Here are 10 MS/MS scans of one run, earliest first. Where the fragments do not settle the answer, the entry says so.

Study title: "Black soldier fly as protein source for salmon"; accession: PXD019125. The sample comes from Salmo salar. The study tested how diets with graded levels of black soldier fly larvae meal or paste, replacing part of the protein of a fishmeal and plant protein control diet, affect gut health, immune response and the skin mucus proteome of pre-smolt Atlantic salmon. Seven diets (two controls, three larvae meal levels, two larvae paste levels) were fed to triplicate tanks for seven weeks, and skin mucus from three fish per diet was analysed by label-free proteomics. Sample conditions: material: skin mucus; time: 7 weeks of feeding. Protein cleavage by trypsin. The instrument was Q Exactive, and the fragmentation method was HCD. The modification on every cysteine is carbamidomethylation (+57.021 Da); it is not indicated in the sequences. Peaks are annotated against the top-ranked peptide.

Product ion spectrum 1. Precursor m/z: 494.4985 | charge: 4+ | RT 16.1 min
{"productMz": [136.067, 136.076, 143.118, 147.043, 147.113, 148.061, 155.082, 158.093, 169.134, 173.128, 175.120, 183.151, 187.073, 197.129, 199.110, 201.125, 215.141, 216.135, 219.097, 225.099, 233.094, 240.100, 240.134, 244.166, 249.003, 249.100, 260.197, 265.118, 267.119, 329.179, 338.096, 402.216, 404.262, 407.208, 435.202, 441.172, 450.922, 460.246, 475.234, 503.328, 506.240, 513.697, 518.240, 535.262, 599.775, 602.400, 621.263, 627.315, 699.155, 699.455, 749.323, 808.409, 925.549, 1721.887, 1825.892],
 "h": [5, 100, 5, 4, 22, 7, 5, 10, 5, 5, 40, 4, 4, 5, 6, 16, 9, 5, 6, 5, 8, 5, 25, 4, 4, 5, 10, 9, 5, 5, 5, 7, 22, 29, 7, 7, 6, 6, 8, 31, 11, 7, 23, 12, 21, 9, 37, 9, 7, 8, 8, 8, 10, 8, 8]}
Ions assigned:
m/z 136.076: Y immonium
m/z 147.113: y1
m/z 260.197: y2
m/z 407.208: a3
m/z 435.202: b3
m/z 506.240: b4
m/z 621.263: b5
m/z 749.323: b6
Best match: YRDADQQLKSHQDELK selected as M+1 85%; anything else 15%
Formula: C83H132N26O30

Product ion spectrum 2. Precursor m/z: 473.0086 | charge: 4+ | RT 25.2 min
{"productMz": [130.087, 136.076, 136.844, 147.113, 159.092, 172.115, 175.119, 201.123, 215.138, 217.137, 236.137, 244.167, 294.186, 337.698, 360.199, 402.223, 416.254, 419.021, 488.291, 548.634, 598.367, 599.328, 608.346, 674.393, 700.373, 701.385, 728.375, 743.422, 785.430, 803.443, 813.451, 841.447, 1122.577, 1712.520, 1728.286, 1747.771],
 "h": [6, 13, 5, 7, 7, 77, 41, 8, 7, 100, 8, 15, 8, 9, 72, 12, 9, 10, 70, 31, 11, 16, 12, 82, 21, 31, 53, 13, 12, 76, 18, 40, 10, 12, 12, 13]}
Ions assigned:
m/z 175.119: y1
m/z 201.123: int IS
m/z 217.137: a2
m/z 236.137: y4-NH3^2
m/z 294.186: y5^2
m/z 337.698: y6^2
m/z 360.199: y3
m/z 402.223: y7^2
m/z 488.291: y4
m/z 548.634: y14^3
m/z 674.393: y6
m/z 785.430: y7-H2O
m/z 803.443: y7
m/z 813.451: y14-H2O^2
Best match: MISRLQNEIESVKGQR selected as M+1 90%
Formula: C78H138N26O26S

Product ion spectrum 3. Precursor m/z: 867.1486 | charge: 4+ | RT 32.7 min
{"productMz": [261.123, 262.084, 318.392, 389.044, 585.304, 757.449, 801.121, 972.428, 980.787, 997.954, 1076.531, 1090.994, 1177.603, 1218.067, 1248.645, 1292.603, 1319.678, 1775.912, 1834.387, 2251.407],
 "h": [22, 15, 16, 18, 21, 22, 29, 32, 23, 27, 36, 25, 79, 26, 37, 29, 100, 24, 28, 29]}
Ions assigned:
m/z 261.123: int YP
m/z 980.787: y27^3
m/z 997.954: y18^2
m/z 1076.531: y9
m/z 1177.603: y10
m/z 1218.067: y22^2
m/z 1248.645: y11
m/z 1319.678: y12
Best match: TYPYGATIYHTSDGDETCIAATCKENGTIVR selected as M+1 60%; anything else 40%

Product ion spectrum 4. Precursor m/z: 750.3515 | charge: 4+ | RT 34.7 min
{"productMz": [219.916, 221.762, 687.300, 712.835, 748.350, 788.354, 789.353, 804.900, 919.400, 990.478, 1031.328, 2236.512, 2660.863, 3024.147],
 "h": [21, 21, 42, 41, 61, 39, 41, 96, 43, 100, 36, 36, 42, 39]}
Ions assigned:
m/z 687.300: b6
m/z 712.835: y13^2
m/z 748.350: y14^2
m/z 788.354: b7
m/z 789.353: b7 iso1
m/z 804.900: y15^2
m/z 919.400: b8
m/z 990.478: y18^2
Best match: ATRNEDTMVNQELADSDARALYEAGEK selected as M+1 90%
Formula: C122H197N37O49S

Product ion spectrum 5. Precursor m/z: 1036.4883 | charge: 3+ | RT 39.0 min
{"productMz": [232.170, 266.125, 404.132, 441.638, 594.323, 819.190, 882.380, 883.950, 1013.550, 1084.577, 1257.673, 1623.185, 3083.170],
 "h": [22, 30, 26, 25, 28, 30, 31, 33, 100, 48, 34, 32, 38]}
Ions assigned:
m/z 266.125: b3
m/z 882.380: b9
m/z 1013.550: y8
m/z 1084.577: y9
Best match: GHASALCNALSTYTTACQDAPAKVEQWR selected as M+1 60%; anything else 40%

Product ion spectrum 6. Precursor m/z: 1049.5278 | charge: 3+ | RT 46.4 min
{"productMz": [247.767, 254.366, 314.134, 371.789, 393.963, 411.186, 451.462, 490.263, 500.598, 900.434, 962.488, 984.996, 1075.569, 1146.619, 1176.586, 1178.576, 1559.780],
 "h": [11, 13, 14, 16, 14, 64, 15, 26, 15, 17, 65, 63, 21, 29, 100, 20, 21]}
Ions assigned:
m/z 314.134: int PTD
m/z 411.186: int PPTD
m/z 490.263: y4
m/z 962.488: y9
m/z 984.996: y19^2
m/z 1075.569: y10
m/z 1146.619: y11
m/z 1176.586: b11
Best match: KLTAPGACFMVPPTDPESVALSNSLASQQK selected as M+2 60%; anything else 40%

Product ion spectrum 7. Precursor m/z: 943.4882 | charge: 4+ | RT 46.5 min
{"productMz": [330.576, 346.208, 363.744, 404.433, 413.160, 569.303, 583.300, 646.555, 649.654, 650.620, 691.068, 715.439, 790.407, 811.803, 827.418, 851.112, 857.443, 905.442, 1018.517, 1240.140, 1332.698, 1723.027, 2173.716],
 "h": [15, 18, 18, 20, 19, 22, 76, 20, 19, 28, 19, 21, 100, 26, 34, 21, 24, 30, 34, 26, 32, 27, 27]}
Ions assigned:
m/z 346.208: y3
m/z 583.300: b10^2
m/z 790.407: y7
m/z 905.442: y8
m/z 1018.517: y9
m/z 1240.140: b23-H2O^2
Best match: TKEEVDRGHIPGSIHIPVDTVESALALDPAEFQAK selected as M+1 60%; anything else 40%

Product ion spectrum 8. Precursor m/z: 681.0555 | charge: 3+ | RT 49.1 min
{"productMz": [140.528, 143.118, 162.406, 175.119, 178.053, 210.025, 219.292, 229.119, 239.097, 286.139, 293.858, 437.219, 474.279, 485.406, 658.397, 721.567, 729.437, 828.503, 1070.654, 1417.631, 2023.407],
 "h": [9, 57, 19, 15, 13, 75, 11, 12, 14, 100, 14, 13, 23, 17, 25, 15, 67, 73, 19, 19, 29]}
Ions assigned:
m/z 143.118: a2
m/z 175.119: y1
m/z 229.119: int DL
m/z 286.139: b3
m/z 474.279: y4
m/z 658.397: y6
m/z 729.437: y7
m/z 828.503: y8
Best match: AVDLLLDNDQIVAALGNKR selected as M+3 90%
Formula: C88H152N26O29

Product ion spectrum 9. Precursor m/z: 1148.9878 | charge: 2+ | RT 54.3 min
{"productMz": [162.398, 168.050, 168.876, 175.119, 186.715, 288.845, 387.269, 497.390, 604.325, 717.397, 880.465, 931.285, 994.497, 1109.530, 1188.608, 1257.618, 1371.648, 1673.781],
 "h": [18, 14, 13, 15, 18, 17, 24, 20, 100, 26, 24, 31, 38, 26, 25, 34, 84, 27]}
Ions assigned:
m/z 175.119: y1
m/z 387.269: y3
m/z 604.325: y5
m/z 717.397: y6
m/z 880.465: y7
m/z 994.497: y8
m/z 1109.530: y9
m/z 1371.648: y11
Best match: YSDEQGNMDFDNYIGCLVR selected as M+1 90%
Formula: C97H142N26O35S2

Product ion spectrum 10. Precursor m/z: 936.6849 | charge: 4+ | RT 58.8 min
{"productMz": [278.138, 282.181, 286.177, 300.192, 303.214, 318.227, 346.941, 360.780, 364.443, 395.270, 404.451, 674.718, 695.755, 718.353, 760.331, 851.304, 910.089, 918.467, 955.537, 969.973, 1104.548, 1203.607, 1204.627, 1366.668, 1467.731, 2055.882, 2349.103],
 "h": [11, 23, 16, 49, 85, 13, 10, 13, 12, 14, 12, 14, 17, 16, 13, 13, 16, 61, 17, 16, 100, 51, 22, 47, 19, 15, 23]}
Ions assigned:
m/z 282.181: b3-H2O
m/z 286.177: int TLA
m/z 300.192: b3
m/z 303.214: y2
m/z 395.270: b4-H2O
m/z 718.353: y6
m/z 918.467: y8
m/z 1104.548: y9
m/z 1203.607: y10
m/z 1366.668: y11
Best match: VVTLAWSPDNEHFASGGMDMMVYVWTVNDADKR selected as M+2 60%; anything else 40%